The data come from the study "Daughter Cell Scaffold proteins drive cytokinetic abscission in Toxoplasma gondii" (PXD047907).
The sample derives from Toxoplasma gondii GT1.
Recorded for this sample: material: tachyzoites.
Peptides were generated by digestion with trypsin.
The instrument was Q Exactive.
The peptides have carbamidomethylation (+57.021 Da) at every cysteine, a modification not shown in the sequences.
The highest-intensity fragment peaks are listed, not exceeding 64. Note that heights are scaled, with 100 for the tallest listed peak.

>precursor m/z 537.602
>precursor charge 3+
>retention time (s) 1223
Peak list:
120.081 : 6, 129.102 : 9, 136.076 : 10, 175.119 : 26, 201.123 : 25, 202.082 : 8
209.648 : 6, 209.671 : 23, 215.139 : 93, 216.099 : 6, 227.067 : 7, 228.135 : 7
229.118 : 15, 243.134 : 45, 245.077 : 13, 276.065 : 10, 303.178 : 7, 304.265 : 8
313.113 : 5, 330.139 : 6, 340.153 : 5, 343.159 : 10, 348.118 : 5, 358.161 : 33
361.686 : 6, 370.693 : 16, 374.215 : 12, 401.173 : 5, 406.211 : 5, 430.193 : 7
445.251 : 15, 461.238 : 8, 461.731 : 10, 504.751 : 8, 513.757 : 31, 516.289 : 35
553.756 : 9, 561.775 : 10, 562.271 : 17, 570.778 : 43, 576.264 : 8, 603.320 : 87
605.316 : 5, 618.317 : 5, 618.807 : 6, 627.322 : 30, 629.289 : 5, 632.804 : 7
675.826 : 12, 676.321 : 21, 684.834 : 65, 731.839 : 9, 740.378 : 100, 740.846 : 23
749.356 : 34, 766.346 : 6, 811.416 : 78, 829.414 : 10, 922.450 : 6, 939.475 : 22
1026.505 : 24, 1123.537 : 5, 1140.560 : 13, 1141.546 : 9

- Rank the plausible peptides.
  IEDLNSQAHSAAAQR
Assignment confidence: 99%

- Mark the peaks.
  {"175.119": "y1", "303.178": "y2", "374.215": "y3", "445.251": "y4", "516.289": "y5", "603.320": "y6", "740.378": "y7", "370.693": "y7^2", "811.416": "y8", "406.211": "y8^2", "939.475": "y9", "1026.505": "y10", "513.757": "y10^2", "1140.560": "y11", "570.778": "y11^2", "627.322": "y12^2", "684.834": "y13^2", "749.356": "y14^2", "243.134": "b2", "358.161": "b3", "361.686": "y7-H2O^2", "922.450": "y9-NH3", "461.238": "y9-H2O^2", "461.731": "y9-NH3^2", "504.751": "y10-H2O^2", "561.775": "y11-H2O^2", "562.271": "y11-NH3^2", "618.317": "y12-H2O^2", "618.807": "y12-NH3^2", "675.826": "y13-H2O^2", "676.321": "y13-NH3^2", "740.846": "y14-NH3^2", "340.153": "b3-H2O", "215.139": "a2", "201.123": "DL-CO internal", "202.082": "NS internal", "216.099": "SQ internal", "227.067": "ED-H2O internal", "228.135": "LN internal", "229.118": "DL internal", "245.077": "ED internal", "330.139": "NSQ internal", "343.159": "DLN internal", "430.193": "DLNS internal"}

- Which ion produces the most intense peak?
  m/z: 740.378 | Ion: y7 | Description: the last 7 residues (HSAAAQR), charge 1+